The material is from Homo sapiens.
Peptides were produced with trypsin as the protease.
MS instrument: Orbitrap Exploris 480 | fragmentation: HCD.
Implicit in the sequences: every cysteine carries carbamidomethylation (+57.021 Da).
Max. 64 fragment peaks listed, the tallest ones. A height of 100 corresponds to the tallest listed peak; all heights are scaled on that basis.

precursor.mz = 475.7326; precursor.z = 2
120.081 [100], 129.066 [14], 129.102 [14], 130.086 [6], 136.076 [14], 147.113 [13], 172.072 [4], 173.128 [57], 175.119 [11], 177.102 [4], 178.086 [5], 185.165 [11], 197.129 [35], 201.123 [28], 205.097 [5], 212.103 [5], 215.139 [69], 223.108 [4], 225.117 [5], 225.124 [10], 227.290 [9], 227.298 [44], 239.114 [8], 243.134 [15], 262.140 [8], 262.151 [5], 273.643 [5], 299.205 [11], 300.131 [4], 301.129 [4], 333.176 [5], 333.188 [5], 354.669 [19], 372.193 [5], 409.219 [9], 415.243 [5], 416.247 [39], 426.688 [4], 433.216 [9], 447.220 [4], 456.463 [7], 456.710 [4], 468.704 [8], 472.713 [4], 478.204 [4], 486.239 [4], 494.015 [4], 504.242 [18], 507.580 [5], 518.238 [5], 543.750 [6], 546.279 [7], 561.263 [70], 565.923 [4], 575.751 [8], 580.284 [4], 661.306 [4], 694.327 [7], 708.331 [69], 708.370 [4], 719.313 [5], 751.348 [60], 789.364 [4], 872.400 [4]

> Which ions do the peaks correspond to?
147.113 -> y1 | 262.140 -> y2 | 333.176 -> y3 | 561.263 -> y6 | 708.331 -> y7 | 354.669 -> y7²⁺ | 243.134 -> b2 | 447.220 -> b4 | 504.242 -> b5 | 129.102 -> y1-H2O | 130.086 -> y1-NH3 | 225.124 -> b2-H2O | 372.193 -> b3-H2O | 486.239 -> b5-H2O | 215.139 -> a2 | 172.072 -> internal GN | 177.102 -> internal FG-CO | 205.097 -> internal FG | 300.131 -> internal GGNA | 120.081 -> imm F

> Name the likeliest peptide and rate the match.
EIFGGNADK
Certainty: 99%
Other possibilities: none

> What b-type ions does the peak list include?
b2, b4 and b5.

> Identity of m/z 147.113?
Ion: y1. m/z: 147.113. Corresponds to the last residue (K), charge 1+.

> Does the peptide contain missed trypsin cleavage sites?
Missed cleavages: none.